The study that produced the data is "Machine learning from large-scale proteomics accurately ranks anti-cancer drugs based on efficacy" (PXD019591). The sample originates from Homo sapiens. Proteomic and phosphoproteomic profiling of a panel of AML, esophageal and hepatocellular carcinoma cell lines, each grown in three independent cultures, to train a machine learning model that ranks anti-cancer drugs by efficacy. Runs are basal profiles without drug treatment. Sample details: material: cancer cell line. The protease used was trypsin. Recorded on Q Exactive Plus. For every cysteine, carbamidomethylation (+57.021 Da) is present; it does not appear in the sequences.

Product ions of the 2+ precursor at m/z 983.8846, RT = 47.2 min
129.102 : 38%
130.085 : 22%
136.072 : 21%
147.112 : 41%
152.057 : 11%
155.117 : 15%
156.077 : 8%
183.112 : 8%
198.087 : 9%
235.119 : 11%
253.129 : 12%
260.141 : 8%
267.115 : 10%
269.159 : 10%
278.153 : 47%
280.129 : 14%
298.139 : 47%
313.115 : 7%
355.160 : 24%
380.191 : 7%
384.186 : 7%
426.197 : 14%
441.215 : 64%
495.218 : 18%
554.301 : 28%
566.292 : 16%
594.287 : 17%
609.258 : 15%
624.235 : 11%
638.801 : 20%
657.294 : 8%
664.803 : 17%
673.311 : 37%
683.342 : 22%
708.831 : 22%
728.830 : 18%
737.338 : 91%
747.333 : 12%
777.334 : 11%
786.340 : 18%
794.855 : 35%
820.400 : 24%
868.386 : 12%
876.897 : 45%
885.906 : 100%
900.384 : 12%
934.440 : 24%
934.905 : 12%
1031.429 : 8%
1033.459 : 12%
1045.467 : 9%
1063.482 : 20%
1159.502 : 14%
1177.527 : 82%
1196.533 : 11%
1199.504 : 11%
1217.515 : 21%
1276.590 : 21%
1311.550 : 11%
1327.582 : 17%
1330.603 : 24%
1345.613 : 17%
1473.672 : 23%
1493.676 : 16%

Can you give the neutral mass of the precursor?
Computed: 1965.755 Da. Method: (m/z − 1.00728) × 2.

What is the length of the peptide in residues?
16 residues long.

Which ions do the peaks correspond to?
y1 147.11, y2 278.15, y3 441.22, y4 554.30, y5 683.34, y6 820.40, y7 934.44, y8 1063.48, y9 1177.53, y10 1276.59, y10^2 638.80, y15^2 900.38, y1-18 129.10, y1-17 130.09, y2-18 260.14, y8-18 1045.47, y11-98 1345.61, y11-98^2 673.31, y12-98^2 708.83, y13-98 1473.67, y13-98^2 737.34, y14-98^2 794.86, b2-98 183.11, b3-98 298.14, b4-98 355.16, b5-98 426.20, HEI internal 380.19

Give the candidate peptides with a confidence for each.
S(+79.97)LDGAS(+79.97)VNENHEIYMK
Estimated probability: 99%
Also possible: none found

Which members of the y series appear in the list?
y1, y2, y3, y4, y5, y6, y7, y8, y9, y10 and y15.

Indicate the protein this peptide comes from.
Isoform 2 of Band 4.1-like protein 3 (EPB41L3, Q9Y2J2-2), residues 443 to 458 (not unique: other genes encoding it, 1).

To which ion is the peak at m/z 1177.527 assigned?
You are looking at y9 at m/z 1177.527, which corresponds to the last 9 residues (NENHEIYMK), charge 1+.

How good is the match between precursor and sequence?
Theory gives m/z 983.8863; the error is then -1.7 ppm.